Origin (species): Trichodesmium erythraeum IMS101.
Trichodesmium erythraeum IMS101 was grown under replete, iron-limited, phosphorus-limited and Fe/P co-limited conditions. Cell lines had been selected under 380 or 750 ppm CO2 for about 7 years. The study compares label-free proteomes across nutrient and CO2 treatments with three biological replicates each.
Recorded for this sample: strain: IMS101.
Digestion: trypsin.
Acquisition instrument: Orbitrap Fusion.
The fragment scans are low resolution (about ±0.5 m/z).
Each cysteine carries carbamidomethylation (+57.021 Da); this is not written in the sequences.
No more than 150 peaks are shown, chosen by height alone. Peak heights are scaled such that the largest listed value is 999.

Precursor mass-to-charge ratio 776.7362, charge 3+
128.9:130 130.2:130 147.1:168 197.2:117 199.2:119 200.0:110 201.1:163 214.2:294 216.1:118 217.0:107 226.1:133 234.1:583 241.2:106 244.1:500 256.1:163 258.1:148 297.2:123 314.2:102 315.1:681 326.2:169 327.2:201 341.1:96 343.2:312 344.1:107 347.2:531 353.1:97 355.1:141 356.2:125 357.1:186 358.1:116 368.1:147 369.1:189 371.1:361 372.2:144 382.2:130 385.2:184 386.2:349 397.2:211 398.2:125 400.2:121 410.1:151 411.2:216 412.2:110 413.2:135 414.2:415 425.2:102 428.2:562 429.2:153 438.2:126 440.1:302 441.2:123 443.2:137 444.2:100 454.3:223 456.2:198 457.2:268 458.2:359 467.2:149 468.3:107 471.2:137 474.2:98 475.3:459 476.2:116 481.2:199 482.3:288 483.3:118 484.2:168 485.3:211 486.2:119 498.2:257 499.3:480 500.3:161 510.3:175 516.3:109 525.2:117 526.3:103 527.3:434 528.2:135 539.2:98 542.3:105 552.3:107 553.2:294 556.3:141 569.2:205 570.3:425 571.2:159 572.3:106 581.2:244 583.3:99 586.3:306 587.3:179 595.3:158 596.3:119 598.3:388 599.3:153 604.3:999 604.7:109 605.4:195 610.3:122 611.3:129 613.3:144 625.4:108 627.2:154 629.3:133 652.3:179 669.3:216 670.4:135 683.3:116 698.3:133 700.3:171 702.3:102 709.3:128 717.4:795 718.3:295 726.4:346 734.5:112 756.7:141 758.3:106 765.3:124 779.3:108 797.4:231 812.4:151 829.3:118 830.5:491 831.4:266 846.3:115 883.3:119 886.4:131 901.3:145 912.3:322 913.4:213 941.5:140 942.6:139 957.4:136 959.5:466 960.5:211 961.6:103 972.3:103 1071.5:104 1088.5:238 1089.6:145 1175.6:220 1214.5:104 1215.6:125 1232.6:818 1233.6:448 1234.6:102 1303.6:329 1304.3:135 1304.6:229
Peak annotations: 147.1 = y1 +K | 234.1 = y2 +S | 347.2 = y3 +I | 475.3 = y4 +Q | 604.3 = y5 +E | 717.4 = y6 +I | 830.5 = y7 +L | 959.5 = y8 +E | 1088.5 = y9 +E | 1175.6 = y10 +S | 1232.6 = y11 +G | 1303.6 = y12 +A | 214.2 = b2 +VN | 343.2 = b3 +E | 414.2 = b4 +A | 527.3 = b5 +L | 598.3 = b6 +A | 669.3 = b7 +A | 726.4 = b8 +G | 797.4 = b9 +A | 912.3 = b10 +D | 216.1 = y2-H2O | 458.2 = y4-NH3 | 941.5 = y8-H2O | 1071.5 = y9-NH3 | 397.2 = b4-NH3 | 581.2 = b6-NH3 | 315.1 = a3 | 652.3 = y12 2+ or b7-NH3 | 709.3 = b8-NH3 or y13 2+ | 476.2 = y4 isotope | 528.2 = b5 isotope | 599.3 = b6 isotope | 718.3 = y6 isotope | 831.4 = y7 isotope | 913.4 = b10 isotope | 960.5 = y8 isotope | 1089.6 = y9 isotope | 1233.6 = y11 isotope
Match: VNEALAAGADLAGSEELIEQISK - very high
Chemical formula: C99H166N26O38
Theoretical neutral mass: 2327.1856 Da
Mass error: +0.5 ppm
Intensity explained: 43%
Bonds covered: 21 of 22
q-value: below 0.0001
Protein: Large ribosomal subunit protein uL1 (rplA, Q119S7)
Protein positions: 84-106
Organism: Trichodesmium erythraeum
Measured neutral mass: 2327.187 Da